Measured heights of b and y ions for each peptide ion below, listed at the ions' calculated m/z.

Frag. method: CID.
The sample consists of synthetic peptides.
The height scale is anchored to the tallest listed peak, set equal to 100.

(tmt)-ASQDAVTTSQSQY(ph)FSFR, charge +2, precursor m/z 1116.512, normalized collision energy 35
  388.239,5 = b2
  409.219,3 = y3
  516.298,9 = b3
  556.288,6 = y4
  631.325,100 = b4
  702.362,30 = b5
  716.301,4 = y11(2+)
  799.317,7 = y5
  801.430,46 = b6
  858.867,6 = y14(2+)
  902.478,16 = b7
  922.896,2 = y15(2+)
  927.376,4 = y6
  966.412,2 = y16(2+)
  1003.526,12 = b8
  1014.408,24 = y7
  1090.558,14 = b9
  1218.616,13 = b10
  1229.499,23 = y9
  1305.648,5 = b11
  1330.546,19 = y10
  1431.594,45 = y11
  1433.707,10 = b12
  1530.662,10 = y12
  1601.700,52 = y13
  1676.737,6 = b13
  1716.727,4 = y14
  1823.805,4 = b14
  1931.817,5 = y16

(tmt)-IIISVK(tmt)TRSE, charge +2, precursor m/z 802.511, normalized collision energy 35
  343.254,66 = b1
  391.194,3 = y3
  456.338,51 = b2
  474.787,2 = y6(2+)
  492.241,8 = y4
  518.303,4 = y7(2+)
  556.894,6 = b6(2+)
  569.422,30 = b3
  574.845,5 = y8(2+)
  607.418,9 = b7(2+)
  631.388,9 = y9(2+)
  656.454,24 = b4
  685.468,47 = b8(2+)
  728.984,100 = b9(2+)
  755.523,8 = b5
  849.499,27 = y5
  948.568,25 = y6
  1035.600,66 = y7
  1112.781,9 = b6
  1148.684,66 = y8
  1213.828,3 = b7
  1261.768,87 = y9

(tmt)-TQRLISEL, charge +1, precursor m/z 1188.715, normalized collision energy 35
  459.276,2 = b2
  615.378,9 = b3
  728.462,3 = b4
  730.446,3 = y6
  841.546,5 = b5
  858.504,4 = y7
  928.578,6 = b6
  1057.620,100 = b7

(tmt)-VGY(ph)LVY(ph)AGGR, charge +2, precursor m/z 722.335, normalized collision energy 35
  232.140,6 = y2
  289.162,29 = y3
  302.118,3 = y5(2+)
  329.239,64 = b1
  351.652,2 = y6(2+)
  360.199,85 = y4
  386.260,21 = b2
  529.709,5 = y8(2+)
  558.220,11 = y9(2+)
  603.229,72 = y5
  629.290,49 = b3
  702.297,45 = y6
  742.374,46 = b4
  815.381,44 = y7
  841.442,100 = b5
  1058.411,16 = y8
  1084.472,92 = b6
  1115.432,97 = y9
  1155.509,44 = b7
  1212.531,17 = b8
  1269.552,54 = b9

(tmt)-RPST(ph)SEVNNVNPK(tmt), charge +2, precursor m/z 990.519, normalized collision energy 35
  376.276,41 = y1
  386.271,58 = b1
  457.766,4 = y6(2+)
  473.328,100 = y2
  483.324,3 = b2
  484.226,7 = b6(2+)
  507.301,1 = y7(2+)
  533.760,7 = b7(2+)
  570.356,12 = b3
  571.822,5 = y8(2+)
  587.371,31 = y3
  615.338,33 = y9(2+)
  647.803,2 = b9(2+)
  686.440,20 = y4
  697.337,4 = b10(2+)
  705.845,12 = y10(2+)
  749.361,5 = y11(2+)
  751.370,12 = b4
  754.359,20 = b11(2+)
  797.887,6 = y12(2+)
  800.483,32 = y5
  838.402,11 = b5
  914.526,46 = y6
  967.445,36 = b6
  1013.594,41 = y7
  1066.513,27 = b7
  1142.637,18 = y8
  1180.556,16 = b8
  1229.669,84 = y9
  1294.599,17 = b9
  1393.667,39 = b10
  1410.683,22 = y10
  1497.715,12 = y11
  1507.710,62 = b11
  1594.768,63 = y12
  1604.763,15 = b12

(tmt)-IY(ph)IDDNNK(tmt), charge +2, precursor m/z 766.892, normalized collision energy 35
  343.254,15 = b1
  360.198,1 = y4(2+)
  376.276,22 = y1
  474.253,2 = y6(2+)
  490.319,7 = y2
  586.284,12 = b2
  604.362,62 = y3
  699.368,6 = b3
  719.389,100 = y4
  814.395,44 = b4
  834.415,9 = y5
  929.422,54 = b5
  947.500,8 = y6
  1043.465,5 = b6
  1157.508,12 = b7
  1190.529,16 = y7

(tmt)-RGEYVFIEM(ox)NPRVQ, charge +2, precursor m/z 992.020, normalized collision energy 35
  572.335,33 = b3
  760.377,67 = y6
  869.451,100 = b12(2+)
  918.985,67 = b13(2+)
  1223.662,67 = b8

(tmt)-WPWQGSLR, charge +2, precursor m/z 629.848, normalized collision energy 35
  288.203,1 = y2
  416.250,50 = b1
  422.227,2 = y7(2+)
  432.257,5 = y4
  513.302,1 = b2
  560.315,2 = y5
  699.382,5 = b3
  746.394,3 = y6
  827.440,8 = b4
  843.447,100 = y7
  884.462,3 = b5
  971.494,5 = b6
  1084.578,6 = b7

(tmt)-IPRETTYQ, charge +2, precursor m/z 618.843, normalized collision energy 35
  310.140,7 = y2
  343.254,39 = b1
  363.229,7 = b4(2+)
  399.193,4 = y6(2+)
  411.187,2 = y3
  413.753,5 = b5(2+)
  440.307,2 = b2
  447.719,2 = y7(2+)
  464.277,10 = b6(2+)
  512.235,2 = y4
  545.808,54 = b7(2+)
  596.408,77 = b3
  725.451,2 = b4
  797.379,2 = y6
  826.498,2 = b5
  894.432,100 = y7
  927.546,4 = b6
  1090.609,11 = b7

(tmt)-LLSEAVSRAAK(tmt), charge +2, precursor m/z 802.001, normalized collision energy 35
  343.254,66 = b1
  376.276,39 = y1
  381.245,2 = y5(2+)
  430.779,2 = y6(2+)
  447.313,22 = y2
  456.338,53 = b2
  466.298,46 = y7(2+)
  518.350,41 = y3
  530.819,7 = y8(2+)
  543.370,46 = b3
  574.335,9 = y9(2+)
  578.848,21 = b9(2+)
  614.367,18 = b10(2+)
  630.877,17 = y10(2+)
  672.413,74 = b4
  674.451,14 = y4
  743.450,63 = b5
  761.483,40 = y5
  842.518,43 = b6
  860.552,28 = y6
  929.551,16 = b7
  931.589,90 = y7
  1060.631,34 = y8
  1085.652,30 = b8
  1147.663,100 = y9
  1156.689,12 = b9
  1227.726,38 = b10
  1260.747,96 = y10

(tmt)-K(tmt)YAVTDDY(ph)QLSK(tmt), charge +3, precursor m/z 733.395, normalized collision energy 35
  294.218,6 = b1(2+)
  375.749,10 = b2(2+)
  376.276,17 = y1
  411.268,26 = b3(2+)
  460.802,29 = b4(2+)
  463.308,42 = y2
  511.326,14 = b5(2+)
  568.839,64 = b6(2+)
  576.392,28 = y3
  587.428,5 = b1
  626.353,100 = b7(2+)
  639.794,1 = y8(2+)
  689.329,5 = y9(2+)
  704.450,12 = y4
  724.847,1 = y10(2+)
  747.868,18 = b8(2+)
  750.491,3 = b2
  806.379,2 = y11(2+)
  811.897,48 = b9(2+)
  821.529,6 = b3
  868.439,32 = b10(2+)
  911.955,2 = b11(2+)
  920.597,11 = b4
  947.480,27 = y5
  1021.645,25 = b5
  1062.507,26 = y6
  1136.672,3 = b6
  1177.534,7 = y7
  1251.698,2 = b7
  1278.582,10 = y8
  1377.650,3 = y9
  1448.687,2 = y10
  1611.750,1 = y11

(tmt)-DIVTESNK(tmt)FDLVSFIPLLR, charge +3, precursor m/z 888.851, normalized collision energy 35
  345.197,9 = b1
  458.281,12 = b2
  498.340,7 = y4
  529.342,2 = y9(2+)
  557.350,9 = b3
  611.424,9 = y5
  658.397,7 = b4
  673.390,16 = b8(2+)
  746.924,7 = b9(2+)
  758.492,12 = y6
  787.440,19 = b5
  804.438,72 = b10(2+)
  839.019,100 = y12(2+)
  845.524,40 = y7
  860.980,51 = b11(2+)
  874.472,16 = b6
  910.514,16 = b12(2+)
  939.556,21 = y14(2+)
  944.593,21 = y8
  954.030,26 = b13(2+)
  988.515,7 = b7
  1004.077,7 = y15(2+)
  1027.564,14 = b14(2+)
  1054.601,23 = y16(2+)
  1057.677,40 = y9
  1084.106,12 = b15(2+)
  1104.135,16 = y17(2+)
  1160.677,16 = y18(2+)
  1172.704,12 = y10
  1189.175,2 = b17(2+)
  1245.717,12 = b18(2+)
  1319.772,7 = y11

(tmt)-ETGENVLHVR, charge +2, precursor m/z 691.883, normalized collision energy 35
  274.187,6 = y2
  359.213,38 = b1
  411.246,14 = y3
  460.260,13 = b2
  512.780,2 = y9(2+)
  517.282,9 = b3
  524.330,18 = y4
  555.293,64 = b8(2+)
  604.827,14 = b9(2+)
  623.399,9 = y5
  646.325,36 = b4
  737.442,40 = y6
  760.367,39 = b5
  859.436,57 = b6
  866.484,6 = y7
  923.506,30 = y8
  972.520,100 = b7
  1024.553,60 = y9
  1109.579,31 = b8
  1208.647,26 = b9